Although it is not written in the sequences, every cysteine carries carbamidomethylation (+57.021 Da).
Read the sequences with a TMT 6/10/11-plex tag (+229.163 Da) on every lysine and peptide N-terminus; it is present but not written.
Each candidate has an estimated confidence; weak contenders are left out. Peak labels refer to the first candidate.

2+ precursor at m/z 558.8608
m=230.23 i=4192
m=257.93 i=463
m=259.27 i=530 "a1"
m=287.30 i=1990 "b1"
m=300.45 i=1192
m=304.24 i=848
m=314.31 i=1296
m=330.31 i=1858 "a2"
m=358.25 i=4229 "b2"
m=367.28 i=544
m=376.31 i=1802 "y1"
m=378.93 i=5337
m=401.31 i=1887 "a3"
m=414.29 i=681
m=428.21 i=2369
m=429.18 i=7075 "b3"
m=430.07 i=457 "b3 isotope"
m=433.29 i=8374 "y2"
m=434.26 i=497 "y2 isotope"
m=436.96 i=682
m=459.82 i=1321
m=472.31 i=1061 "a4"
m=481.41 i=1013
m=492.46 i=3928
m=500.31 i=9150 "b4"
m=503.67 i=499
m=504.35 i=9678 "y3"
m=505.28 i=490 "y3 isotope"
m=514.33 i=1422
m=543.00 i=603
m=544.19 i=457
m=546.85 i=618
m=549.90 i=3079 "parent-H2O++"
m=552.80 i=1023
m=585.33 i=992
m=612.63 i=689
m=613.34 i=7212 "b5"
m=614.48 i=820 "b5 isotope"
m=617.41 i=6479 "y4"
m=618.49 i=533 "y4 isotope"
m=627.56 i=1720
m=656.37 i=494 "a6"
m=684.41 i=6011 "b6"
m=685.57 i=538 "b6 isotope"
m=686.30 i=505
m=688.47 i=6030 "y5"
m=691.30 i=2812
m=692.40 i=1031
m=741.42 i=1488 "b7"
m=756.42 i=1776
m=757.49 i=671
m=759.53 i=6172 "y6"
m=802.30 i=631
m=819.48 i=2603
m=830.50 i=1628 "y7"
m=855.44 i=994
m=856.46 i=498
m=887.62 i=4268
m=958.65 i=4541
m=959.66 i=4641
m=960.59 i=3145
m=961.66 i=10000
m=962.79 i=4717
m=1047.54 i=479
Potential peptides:
  GAAALAGK (0.99)
Monoisotopic mass: 1115.7068 Da; Error: +0.2 ppm; Matched intensity: 54%; Bond coverage: 7 of 7; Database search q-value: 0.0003; Protein match: Clathrin heavy chain (PAPYR_10260, A0ABQ8U846); Position in protein: 519-526; Measured neutral mass: 1115.707 Da

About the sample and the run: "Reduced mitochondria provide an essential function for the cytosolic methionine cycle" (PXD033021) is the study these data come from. Species: Paratrimastix pyriformis. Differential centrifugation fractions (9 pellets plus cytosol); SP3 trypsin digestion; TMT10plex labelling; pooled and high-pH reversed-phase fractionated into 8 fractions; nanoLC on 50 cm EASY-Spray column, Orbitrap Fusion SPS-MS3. The protein sample was treated with trypsin for digestion. MS/MS on Orbitrap Fusion, fragmentation by CID. MS2 resolution: low (0.5 m/z tolerance).